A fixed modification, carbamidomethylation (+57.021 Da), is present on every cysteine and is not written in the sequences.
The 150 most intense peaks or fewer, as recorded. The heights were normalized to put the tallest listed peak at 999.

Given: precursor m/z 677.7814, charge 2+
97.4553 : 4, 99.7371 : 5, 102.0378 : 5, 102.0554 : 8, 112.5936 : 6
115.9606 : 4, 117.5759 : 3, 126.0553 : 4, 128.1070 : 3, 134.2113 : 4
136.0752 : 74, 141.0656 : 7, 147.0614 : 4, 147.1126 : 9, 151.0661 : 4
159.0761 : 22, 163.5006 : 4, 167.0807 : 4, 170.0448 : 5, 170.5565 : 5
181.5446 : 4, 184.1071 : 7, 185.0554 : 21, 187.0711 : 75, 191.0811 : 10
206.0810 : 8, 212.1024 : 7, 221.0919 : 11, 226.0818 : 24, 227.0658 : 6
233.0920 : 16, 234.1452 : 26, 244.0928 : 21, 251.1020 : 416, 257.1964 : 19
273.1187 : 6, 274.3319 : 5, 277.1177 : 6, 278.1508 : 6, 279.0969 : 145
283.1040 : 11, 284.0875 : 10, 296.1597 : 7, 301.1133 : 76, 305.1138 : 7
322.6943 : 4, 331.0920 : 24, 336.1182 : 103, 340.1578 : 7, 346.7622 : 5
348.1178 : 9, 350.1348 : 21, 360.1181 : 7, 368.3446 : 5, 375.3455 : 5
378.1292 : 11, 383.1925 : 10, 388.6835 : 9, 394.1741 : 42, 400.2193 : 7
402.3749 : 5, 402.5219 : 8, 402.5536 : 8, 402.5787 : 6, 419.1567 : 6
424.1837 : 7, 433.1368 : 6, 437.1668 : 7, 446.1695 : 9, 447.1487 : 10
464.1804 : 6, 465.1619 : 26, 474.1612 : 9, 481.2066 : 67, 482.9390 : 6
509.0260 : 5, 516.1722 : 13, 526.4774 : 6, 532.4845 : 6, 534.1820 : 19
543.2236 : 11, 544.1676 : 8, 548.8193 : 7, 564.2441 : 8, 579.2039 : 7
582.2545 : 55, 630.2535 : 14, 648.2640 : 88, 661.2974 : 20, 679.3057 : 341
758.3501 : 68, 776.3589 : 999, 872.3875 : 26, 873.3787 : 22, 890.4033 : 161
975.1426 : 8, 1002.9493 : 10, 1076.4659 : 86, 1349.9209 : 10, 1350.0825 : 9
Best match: DYGENPPTSCSK
Conf.: 99%
Also possible: none found
PTMs: only the fixed ones | Chemical formula: C55H83N15O23S | Calculated monoisotopic mass: 1353.5507 Da | Matched intensity: 76% | Bond coverage: 10 of 11 | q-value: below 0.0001 | Precursor neutral mass: 1353.548 Da | Order taken from the database: D1-Y2
Annotated peaks: 102.0554 E immonium; 136.0752 Y immonium; 147.1126 y(1); 159.0761 internal GE-CO; 184.1071 internal NP-CO; 187.0711 internal GE; 212.1024 internal NP; 221.0919 internal YG; 226.0818 internal EN-H2O; 234.1452 y(2); 244.0928 internal EN; 251.1020 a(2); 278.1508 internal PPT-H2O; 279.0969 b(2); 283.1040 internal GEN-H2O; 296.1597 internal PPT; 301.1133 internal GEN; 336.1182 b(3); 340.1578 y(6)++; 350.1348 internal YGE; 383.1925 internal PPTS; 388.6835 y(7)++; 394.1741 y(3); 437.1668 a(4); 446.1695 internal PTSC; 447.1487 b(4)-H2O; 464.1804 y(4)-NH3; 465.1619 b(4); 481.2066 y(4); 543.2236 internal PPTSC; 564.2441 y(5)-H2O; 579.2039 b(5); 582.2545 y(5); 630.2535 internal PPTSCS; 661.2974 y(6)-H2O; 758.3501 y(7)-H2O; 776.3589 y(7); 872.3875 y(8)-H2O; 873.3787 y(8)-NH3; 890.4033 y(8); 1076.4659 y(10)

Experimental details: The sample derives from Schistosoma mansoni. The sample: material: esophageal fragment of adult worm; time: adult, 45 days after mouse infection. Proteins were proteolysed with trypsin. The instrument in this experiment was Q Exactive HF.